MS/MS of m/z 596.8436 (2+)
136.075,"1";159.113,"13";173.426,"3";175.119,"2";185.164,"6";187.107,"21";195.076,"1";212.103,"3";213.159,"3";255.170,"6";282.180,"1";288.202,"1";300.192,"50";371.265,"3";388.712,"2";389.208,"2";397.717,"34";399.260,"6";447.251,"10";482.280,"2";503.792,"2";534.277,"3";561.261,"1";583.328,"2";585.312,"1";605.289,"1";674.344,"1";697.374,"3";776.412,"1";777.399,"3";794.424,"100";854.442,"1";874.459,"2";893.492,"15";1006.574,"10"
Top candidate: SVIVPNTGHLR
Assignment confidence: high
Mods: none | Formula: C52H89N17O15 | Theoretical neutral mass: 1191.6724 Da | Error: +0.2 ppm | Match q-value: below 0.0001 | Order taken from the database: S1-V2, G8-H9
Fragment assignments:
a2: 159.113
y1: 175.119
internal-VI-CO: 185.164
b2: 187.107
internal-PN: 212.103
internal-VI: 213.159
b3-H2O: 282.180
y2: 288.202
b3: 300.192
a4: 371.265
y7-H2O²⁺: 388.712
y7²⁺: 397.717
b4: 399.260
y8²⁺: 447.251
y4: 482.280
y9²⁺: 503.792
y5: 583.328
y6: 697.374
y7-H2O: 776.412
y7-NH3: 777.399
y7: 794.424
y8: 893.492
y9: 1006.574

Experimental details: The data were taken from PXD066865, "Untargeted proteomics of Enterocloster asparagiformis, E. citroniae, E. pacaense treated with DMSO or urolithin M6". Sample details: material: cell lysate; treatment: vehicle (DMSO); time: 4 h. The digesting enzyme was trypsin. Measured on Orbitrap Fusion.